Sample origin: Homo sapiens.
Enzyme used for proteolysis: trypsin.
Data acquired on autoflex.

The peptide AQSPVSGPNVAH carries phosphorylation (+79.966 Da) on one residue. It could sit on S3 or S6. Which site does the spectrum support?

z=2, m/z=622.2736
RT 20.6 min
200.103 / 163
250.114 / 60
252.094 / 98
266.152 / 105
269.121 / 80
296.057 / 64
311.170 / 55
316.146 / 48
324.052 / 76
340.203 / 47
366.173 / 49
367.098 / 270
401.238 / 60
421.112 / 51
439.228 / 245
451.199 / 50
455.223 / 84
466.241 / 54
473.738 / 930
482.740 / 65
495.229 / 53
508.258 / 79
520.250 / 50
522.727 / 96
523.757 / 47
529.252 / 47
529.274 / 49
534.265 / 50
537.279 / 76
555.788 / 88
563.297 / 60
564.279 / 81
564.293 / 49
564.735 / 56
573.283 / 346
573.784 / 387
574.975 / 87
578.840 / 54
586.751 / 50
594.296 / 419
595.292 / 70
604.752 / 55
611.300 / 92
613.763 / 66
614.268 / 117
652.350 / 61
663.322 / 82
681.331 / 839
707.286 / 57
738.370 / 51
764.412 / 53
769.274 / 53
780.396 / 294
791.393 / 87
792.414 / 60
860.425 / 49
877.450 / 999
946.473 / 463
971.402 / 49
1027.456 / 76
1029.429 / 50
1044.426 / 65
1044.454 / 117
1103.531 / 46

Localized to S3: AQS(+79.97)PVSGPNVAH. y7 at 681.331, y8 at 780.396 and y9 at 877.450 can be matched with the modification on S3, but not with it on S6.

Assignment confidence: near certain, 99%
Peaks accounted for:
200.103	b2
269.121	b3-H3PO4
311.170	internal PNV
366.173	b4-H3PO4
367.098	b3
439.228	y9++
473.738	y10-H3PO4++
520.250	y5-NH3
522.727	y10++
537.279	y5
573.283	precursor-H3PO4++
573.784	precursor-H3PO4++ 13C
586.751	y11++
594.296	y6
613.763	precursor-NH3++
663.322	y7-H2O
681.331	y7
780.396	y8
860.425	y9-NH3
877.450	y9
946.473	y10-H3PO4
1044.454	y10